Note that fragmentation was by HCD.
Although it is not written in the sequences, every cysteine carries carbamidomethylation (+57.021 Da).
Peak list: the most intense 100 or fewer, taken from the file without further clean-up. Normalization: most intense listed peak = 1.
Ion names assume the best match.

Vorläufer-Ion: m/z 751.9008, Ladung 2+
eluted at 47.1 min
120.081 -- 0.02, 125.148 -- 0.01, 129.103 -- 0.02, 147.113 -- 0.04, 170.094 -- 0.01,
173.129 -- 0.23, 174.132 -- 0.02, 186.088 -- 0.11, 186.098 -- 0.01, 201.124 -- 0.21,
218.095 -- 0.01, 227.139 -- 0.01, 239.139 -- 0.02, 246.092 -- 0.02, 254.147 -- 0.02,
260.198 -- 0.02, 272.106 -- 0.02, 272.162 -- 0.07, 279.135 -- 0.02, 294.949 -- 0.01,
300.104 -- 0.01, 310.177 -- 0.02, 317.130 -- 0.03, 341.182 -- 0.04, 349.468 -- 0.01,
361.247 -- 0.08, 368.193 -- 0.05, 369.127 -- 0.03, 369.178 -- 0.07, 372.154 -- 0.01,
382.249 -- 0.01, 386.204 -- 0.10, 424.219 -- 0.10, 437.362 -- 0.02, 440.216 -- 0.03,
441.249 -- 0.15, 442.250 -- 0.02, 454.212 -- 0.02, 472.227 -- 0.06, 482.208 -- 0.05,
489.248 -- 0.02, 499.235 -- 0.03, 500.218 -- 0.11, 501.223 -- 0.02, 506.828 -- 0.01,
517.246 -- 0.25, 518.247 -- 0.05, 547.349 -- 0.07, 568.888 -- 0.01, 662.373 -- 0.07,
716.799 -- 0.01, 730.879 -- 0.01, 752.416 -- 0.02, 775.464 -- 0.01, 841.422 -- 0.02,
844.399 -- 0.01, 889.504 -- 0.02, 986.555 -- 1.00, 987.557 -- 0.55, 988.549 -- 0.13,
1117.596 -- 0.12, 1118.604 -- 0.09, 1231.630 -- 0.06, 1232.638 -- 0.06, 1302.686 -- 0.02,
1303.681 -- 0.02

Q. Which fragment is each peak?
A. 147.11 y1 +K | 260.20 y2 +L | 361.25 y3 +T | 547.35 y5 +SV | 662.37 y6 +D | 775.46 y7 +L | 889.50 y8 +N | 986.56 y9 +P | 1117.60 y10 +M | 1231.63 y11 +N | 1302.69 y12 +A | 201.12 b2 +SL | 272.16 b3 +A | 386.20 b4 +N | 517.25 b5 +M | 841.42 b8 +PNL | 129.10 y1-H2O | 368.19 b4-H2O | 369.18 b4-NH3 | 499.24 b5-H2O | 500.22 b5-NH3 | 173.13 a2 | 489.25 a5 | 186.09 internal AN | 218.10 internal NM-CO | 246.09 internal NM | 317.13 internal ANM | 440.22 internal PNLD | 174.13 a2+i | 501.22 b5-NH3+i | 518.25 b5+i | 987.56 y9+i | 1118.60 y10+i | 1232.64 y11+i | 1303.68 y12+i

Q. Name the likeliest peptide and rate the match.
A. SLANMPNLDSVTLK (99%)

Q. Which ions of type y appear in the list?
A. y1, y2, y3, y5, y6, y7, y8, y9, y10, y11 and y12.

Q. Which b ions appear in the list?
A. b2, b3, b4, b5 and b8.